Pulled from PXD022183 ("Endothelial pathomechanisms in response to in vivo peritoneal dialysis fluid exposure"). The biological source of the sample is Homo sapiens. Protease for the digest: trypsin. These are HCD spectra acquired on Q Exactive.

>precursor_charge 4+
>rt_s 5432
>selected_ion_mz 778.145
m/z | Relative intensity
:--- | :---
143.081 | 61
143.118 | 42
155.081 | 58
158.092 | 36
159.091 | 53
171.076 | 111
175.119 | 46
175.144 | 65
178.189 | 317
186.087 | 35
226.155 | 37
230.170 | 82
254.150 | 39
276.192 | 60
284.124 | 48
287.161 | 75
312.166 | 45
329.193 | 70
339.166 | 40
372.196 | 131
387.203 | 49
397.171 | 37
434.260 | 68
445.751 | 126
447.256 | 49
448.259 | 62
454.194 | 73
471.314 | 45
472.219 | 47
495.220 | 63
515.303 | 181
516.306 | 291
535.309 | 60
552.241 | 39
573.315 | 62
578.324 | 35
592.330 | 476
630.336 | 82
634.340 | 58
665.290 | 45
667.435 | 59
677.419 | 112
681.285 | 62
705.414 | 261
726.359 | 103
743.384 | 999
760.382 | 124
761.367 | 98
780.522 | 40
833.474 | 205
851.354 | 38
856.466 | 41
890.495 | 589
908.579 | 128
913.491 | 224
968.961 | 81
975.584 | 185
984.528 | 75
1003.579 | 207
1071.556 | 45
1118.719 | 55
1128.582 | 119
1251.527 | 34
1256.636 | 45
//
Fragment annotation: 743.384 -> y7 | 890.495 -> b7 | 592.330 -> b4 | 705.414 -> b5 | 913.491 -> y9 | 1003.579 -> b8 | 833.474 -> b6 | 975.584 -> a8 | 372.196 -> y7^2+ | 1128.582 -> y12 | 677.419 -> a5 | 171.076 -> int(P[Oxidation]G) | 726.359 -> y7-17 | 630.336 -> y6 | 230.170 -> cleaved tag | 968.961 -> y20^2+ | 287.161 -> y5^2+ | 984.528 -> y10 | 454.194 -> int(P[Oxidation]GP[Oxidation]P[Oxidation]G) | 329.193 -> y3 | 434.260 -> b2 | 495.220 -> int(P[Oxidation]P[Oxidation]GPN) | 573.315 -> y5 | 143.081 -> int(P[Oxidation]G-28) | 535.309 -> b3 | 155.081 -> int(GP) | 284.124 -> int(P[Oxidation]GP[Oxidation]) | 472.219 -> int(P[Oxidation]GPFG) | 175.119 -> y1 | 1256.636 -> y13 | 312.166 -> y3-17 | 1071.556 -> y11 | 856.466 -> y8 | 552.241 -> int(P[Oxidation]P[Oxidation]GPNG) | 397.171 -> int(P[Oxidation]GP[Oxidation]P[Oxidation]) | 158.092 -> y1-17 | 186.087 -> int(QG)
Candidate: [TMT6plex]-GFTGLQGLP[Oxidation]GP[Oxidation]P[Oxidation]GPNGEQGSAGIP[Oxidation]GPFGPR
Estimated probability: 0.35
Lower-ranked matches: [TMT6plex]-GFTGLQGLP[Oxidation]GPP[Oxidation]GP[Oxidation]NGEQGSAGIP[Oxidation]GPFGPR, 0.35; other, 0.30
The peaks do not settle the modification site.
Measured neutral mass: 3108.551 Da